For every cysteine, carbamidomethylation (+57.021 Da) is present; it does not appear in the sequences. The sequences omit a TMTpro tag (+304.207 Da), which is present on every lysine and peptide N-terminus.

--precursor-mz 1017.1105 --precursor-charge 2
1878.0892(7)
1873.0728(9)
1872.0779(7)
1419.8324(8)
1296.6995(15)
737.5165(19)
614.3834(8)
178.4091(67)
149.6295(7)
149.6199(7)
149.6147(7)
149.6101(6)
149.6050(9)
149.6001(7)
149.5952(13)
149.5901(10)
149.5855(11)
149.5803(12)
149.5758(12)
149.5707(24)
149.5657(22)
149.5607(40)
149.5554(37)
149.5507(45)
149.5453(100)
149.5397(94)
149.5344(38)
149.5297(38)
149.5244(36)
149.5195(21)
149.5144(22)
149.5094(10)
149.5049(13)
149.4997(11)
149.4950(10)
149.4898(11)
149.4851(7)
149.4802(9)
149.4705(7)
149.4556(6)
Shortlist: unassigned
Neutral mass: 2032.206 Da

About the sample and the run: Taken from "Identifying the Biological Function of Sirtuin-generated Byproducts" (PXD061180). Organism(s): Homo sapiens. The sample: strain: HCT116; material: cell lysate; extract: soluble fraction after 48-58 °C heat gradient; multiplexed treatments: water control, O-acetyl-ADP-ribose, ADP-ribose, nicotinamide, NAD, AMP (1 mM each). The digest was prepared with trypsin. Run on Orbitrap Fusion Lumos, fragmented with HCD.